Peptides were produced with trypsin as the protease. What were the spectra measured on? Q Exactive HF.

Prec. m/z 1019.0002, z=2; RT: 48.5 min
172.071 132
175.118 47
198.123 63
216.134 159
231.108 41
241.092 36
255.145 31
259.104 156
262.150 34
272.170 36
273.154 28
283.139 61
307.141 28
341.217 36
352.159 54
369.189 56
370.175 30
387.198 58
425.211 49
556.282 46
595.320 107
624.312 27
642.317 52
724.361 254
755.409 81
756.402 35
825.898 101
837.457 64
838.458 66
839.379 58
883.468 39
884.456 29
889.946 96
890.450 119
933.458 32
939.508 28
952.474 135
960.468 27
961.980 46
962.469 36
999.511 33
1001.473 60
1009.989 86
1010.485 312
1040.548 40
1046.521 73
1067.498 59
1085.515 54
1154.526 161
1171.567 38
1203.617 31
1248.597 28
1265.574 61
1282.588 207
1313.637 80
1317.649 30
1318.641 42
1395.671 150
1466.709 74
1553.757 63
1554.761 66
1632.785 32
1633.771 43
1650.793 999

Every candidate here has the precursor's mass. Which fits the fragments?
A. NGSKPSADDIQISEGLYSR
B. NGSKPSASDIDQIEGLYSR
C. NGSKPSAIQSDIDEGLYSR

C = NGSKPSAIQSDIDEGLYSR. b and y ions matched to peaks: 18 for A, 19 for B and 26 for C.

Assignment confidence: confident, 99%
Fragment assignments:
1650.793	y15
1010.485	prec-NH3++
724.361	y6
1282.588	y11
1154.526	y10
216.134	internal SK
259.104	b3
1395.671	y12
952.474	y8
172.071	b2
890.450	y16++ isotope
595.320	y5
825.898	y15++
889.946	y16++
1009.989	prec-H2O++
755.409	b8
1313.637	b13
1466.709	y13
1554.761	y14 isotope
1553.757	y14
198.123	internal SK-H2O
1265.574	y11-NH3
1067.498	y9
839.379	y7
387.198	b4
369.189	b4-H2O
1085.515	b11
642.317	b7
425.211	y3
175.118	y1
961.980	y18++
1633.771	y15-NH3
231.108	a3
883.468	b9
241.092	b3-H2O
262.150	y2
1632.785	y15-H2O
933.458	y17++
255.145	internal GSK-H2O
370.175	b4-NH3
273.154	internal GSK
624.312	b7-H2O